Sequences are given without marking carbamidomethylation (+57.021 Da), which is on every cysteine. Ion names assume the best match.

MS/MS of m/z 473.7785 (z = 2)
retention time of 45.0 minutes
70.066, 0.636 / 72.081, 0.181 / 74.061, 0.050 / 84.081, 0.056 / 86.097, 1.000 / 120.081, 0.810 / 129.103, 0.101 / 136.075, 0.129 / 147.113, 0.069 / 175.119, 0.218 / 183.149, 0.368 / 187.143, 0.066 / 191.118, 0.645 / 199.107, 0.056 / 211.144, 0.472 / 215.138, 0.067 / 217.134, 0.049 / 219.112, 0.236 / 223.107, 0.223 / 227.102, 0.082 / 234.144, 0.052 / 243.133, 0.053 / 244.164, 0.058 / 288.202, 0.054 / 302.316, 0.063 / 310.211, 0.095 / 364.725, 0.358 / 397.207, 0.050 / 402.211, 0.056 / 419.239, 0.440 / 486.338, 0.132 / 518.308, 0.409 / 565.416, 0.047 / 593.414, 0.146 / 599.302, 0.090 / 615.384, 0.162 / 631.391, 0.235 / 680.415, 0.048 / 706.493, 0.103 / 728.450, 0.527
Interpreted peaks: y(1) +R = 175.119, y(3) +PF = 419.239, y(4) +V = 518.308, y(5) +L = 631.391, y(6) +P = 728.450, y(6)^2 = 364.725, b(2) +AF = 219.112, y(3)-17 = 402.211, a(2) = 191.118, internal-PL-28 = 183.149, internal-PL = 211.144, internal-PLV = 310.211, imm. P = 70.066, imm. V = 72.081, imm. L/I = 86.097, imm. F = 120.081
Proposed peptide: AFPLVPFR
Confidence: 99%
Mods: none | Chemical formula: C48H71N11O9 | Precursor mass error: -1.2 ppm | Share of listed intensity explained: 77% | Order not shown by the fragments: A1-F2, P6-F7
Likely co-fragmented peptide: IRLPLIITTYSK, charge 3, m/z 473.30; its peaks: y(1) = 147.113, y(2) = 234.144, y(3) = 397.207, b(5) = 593.414, y(5) = 599.302, b(6) = 706.493

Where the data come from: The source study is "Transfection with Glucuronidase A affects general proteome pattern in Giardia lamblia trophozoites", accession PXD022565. The analysed material came from Giardia duodenalis assemblage B. Recorded for this sample: strain: WBC6; material: trophozoites; genotype: wild type (untransfected); medium: modified TYI-S-33. Proteins were proteolysed with trypsin. Spectra were recorded on Q Exactive HF using HCD fragmentation.